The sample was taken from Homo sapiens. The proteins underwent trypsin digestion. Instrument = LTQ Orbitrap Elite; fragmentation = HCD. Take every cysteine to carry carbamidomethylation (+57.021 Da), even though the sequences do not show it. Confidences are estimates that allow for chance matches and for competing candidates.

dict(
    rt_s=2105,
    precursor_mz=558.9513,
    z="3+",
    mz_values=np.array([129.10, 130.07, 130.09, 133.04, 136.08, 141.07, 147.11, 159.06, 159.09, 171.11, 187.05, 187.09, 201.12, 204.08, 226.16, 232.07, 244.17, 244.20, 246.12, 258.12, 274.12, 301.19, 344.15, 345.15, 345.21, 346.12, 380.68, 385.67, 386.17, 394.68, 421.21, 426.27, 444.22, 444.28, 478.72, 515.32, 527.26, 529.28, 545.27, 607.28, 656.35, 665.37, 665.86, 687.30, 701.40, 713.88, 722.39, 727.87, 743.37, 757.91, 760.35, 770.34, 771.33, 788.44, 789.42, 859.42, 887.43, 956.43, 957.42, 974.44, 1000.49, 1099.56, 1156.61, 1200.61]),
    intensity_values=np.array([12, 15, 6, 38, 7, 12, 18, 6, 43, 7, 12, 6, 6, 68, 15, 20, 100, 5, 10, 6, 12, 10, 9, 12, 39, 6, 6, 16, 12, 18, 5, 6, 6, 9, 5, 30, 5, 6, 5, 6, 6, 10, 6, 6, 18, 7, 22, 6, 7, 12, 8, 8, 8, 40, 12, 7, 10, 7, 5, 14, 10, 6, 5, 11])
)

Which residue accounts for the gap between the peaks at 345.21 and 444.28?
Gap 99.07: valine (V), residue mass 99.07.

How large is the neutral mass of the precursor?
1673.832 Da; that is (m/z − 1.00728) times 3.

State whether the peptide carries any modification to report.
No modifications to list.

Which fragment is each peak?
mz,ion
147.11,y1
244.17,y2
345.21,y3
444.28,y4
515.32,y5
701.40,y6
788.44,y7
665.37,y12^2
722.39,y13^2
757.91,y14^2
232.07,b2
346.12,b3
687.30,b6
344.15,b6^2
394.68,b7^2
444.22,b8^2
974.44,b9
129.10,y1-18
130.09,y1-17
226.16,y2-18
426.27,y4-18
1099.56,y10-17
656.35,y12-18^2
713.88,y13-17^2
770.34,b7-18
771.33,b7-17
385.67,b7-18^2
386.17,b7-17^2
956.43,b9-18
957.42,b9-17
478.72,b9-18^2
607.28,b11-18^2
133.04,a1
204.08,a2
171.11,int. AV
201.12,int. TV
246.12,int. SW-28
258.12,int. WA
274.12,int. SW
345.15,int. SWA
159.09,imm(W)

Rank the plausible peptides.
CANGRQTVSWAVTPK (prob. 0.99)

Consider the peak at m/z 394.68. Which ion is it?
m/z 394.68 corresponds to b7^2, i.e. the first 7 residues (CANGRQT), charge 2+.